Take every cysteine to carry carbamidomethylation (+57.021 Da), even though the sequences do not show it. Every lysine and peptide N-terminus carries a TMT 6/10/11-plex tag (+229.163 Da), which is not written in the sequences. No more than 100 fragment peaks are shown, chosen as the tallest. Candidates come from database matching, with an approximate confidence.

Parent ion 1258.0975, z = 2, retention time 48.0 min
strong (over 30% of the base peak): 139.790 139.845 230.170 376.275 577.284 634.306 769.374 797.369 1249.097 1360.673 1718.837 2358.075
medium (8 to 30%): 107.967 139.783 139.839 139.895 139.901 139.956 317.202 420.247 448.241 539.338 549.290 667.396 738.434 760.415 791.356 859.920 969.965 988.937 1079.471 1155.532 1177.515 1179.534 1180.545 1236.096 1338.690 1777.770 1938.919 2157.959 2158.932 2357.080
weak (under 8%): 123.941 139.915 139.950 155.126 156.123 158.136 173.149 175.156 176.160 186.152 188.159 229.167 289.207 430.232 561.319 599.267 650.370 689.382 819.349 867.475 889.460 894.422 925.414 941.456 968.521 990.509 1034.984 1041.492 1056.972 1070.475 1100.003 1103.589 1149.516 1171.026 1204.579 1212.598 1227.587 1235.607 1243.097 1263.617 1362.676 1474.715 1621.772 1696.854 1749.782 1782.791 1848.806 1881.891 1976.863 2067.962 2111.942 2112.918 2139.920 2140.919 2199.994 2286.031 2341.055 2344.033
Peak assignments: tag ion (230.17), a1 (289.21), b1 (317.20), y1 (376.28), a2 (420.25), b2-H2O (430.23), b2 (448.24), y2 (539.34), a3 (549.29), b3 (577.28), b4 (634.31), y3-NH3 (650.37), y3 (667.40), y4 (738.43), a5 (769.37), b5 (797.37), y12^2 (859.92), y5 (889.46), b6 (894.42), y13^2 (941.46), y14^2 (969.97), y6 (990.51), b7 (1041.49), y16^2 (1100.00), y7 (1103.59), b8 (1155.53), precursor-H2O^2 (1249.10), y8 (1263.62), y9 (1360.67), y10 (1474.72), y11 (1621.77), y12 (1718.84), a13 (1749.78), b13 (1777.77), b14 (1848.81), y13 (1881.89), y14 (1938.92), b15 (1976.86), y15 (2067.96), a16 (2111.94), b16 (2139.92), b16 isotope (2140.92)
Top candidate: SMEGYPFNPCLTEAQYK with a sodium ion in place of a proton (+21.982 Da); the site is not settled [probable]
Protein match: Arginine kinase (Q9NH48)
Position in protein: 130-146
Precursor neutral mass: 2514.180 Da

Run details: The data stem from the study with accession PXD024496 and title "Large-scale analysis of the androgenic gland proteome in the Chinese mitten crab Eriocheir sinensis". The sample derives from Eriocheir sinensis. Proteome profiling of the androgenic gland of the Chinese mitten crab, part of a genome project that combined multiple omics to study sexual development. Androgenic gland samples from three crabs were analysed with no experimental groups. Recorded for this sample: material: androgenic gland. Proteins were cut into peptides with trypsin. Fragmentation: HCD; instrument: Q Exactive HF.